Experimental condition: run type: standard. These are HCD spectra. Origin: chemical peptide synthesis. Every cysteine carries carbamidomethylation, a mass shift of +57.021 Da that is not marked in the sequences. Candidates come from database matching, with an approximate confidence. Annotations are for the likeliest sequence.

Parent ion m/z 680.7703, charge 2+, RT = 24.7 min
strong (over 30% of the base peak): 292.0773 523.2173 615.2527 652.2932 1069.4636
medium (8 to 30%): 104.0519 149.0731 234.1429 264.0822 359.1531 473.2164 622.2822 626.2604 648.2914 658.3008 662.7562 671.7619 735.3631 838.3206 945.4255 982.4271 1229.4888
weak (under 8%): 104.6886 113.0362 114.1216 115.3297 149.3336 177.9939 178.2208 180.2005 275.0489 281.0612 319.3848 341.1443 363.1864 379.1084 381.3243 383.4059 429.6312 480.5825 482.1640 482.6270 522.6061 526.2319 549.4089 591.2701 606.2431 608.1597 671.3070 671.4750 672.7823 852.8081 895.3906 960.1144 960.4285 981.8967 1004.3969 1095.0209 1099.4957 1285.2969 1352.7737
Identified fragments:
* 104.05 = M immonium
* 234.14 = y2
* 264.08 = a2
* 292.08 = b2
* 363.19 = y3
* 379.11 = b3
* 523.22 = y4
* 526.23 = y9-H2O++
* 606.24 = y10-H2O++
* 608.16 = b5-H2O
* 615.25 = y10++
* 622.28 = y5
* 671.76 = p-H2O++
* 735.36 = y6
* 838.32 = b7
* 895.39 = y7
* 982.43 = y8
* 1069.46 = y9
* 1229.49 = y10
Candidate: MCSSCLVCESK
Assignment confidence: confident, 99%
Mods: only the fixed ones; Calculated monoisotopic mass: 1359.5291 Da; Error: -2.3 ppm; Bond coverage: 9 of 10; Stretches of unproven order: S10-K11